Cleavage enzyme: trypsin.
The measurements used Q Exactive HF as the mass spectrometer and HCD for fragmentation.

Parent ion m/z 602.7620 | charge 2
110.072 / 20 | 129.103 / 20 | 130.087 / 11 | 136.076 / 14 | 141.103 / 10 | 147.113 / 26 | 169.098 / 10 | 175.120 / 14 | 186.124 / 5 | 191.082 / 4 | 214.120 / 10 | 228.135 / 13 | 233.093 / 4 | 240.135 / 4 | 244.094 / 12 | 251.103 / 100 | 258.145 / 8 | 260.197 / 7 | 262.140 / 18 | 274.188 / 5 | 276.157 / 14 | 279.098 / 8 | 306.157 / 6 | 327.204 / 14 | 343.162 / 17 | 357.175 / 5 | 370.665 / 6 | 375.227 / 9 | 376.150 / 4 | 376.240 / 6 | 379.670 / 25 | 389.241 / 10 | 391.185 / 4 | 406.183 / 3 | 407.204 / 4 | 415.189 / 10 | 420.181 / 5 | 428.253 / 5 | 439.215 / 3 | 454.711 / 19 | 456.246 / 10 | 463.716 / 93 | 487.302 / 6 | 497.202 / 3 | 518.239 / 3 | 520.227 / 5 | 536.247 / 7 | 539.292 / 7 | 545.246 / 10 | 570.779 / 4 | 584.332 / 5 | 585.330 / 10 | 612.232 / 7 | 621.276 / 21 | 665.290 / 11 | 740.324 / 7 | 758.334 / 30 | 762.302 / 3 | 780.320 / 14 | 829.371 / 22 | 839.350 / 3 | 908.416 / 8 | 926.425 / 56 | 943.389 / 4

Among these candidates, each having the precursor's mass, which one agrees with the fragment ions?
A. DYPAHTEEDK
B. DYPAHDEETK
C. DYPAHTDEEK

The answer is A.

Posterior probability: 0.99
Ion assignments:
251.10	a2
463.72	y8++
926.43	y8
758.33	y6
147.11	y1
379.67	y6++
829.37	y7
621.28	y5
110.07	imm(H)
129.10	y1-H2O
454.71	y8-H2O++
262.14	y2
136.08	imm(Y)
130.09	y1-NH3
665.29	internal PAHTEE
141.10	internal PA-CO
169.10	internal PA
545.25	y9++
415.19	y7++
279.10	b2
908.42	y8-H2O
740.32	y6-H2O
536.25	y9-H2O++
370.67	y6-H2O++
306.16	internal PAH
520.23	y4
376.15	b3
407.20	internal PAHT
943.39	b8
391.19	y3
406.18	y7-H2O++
497.20	internal HTEE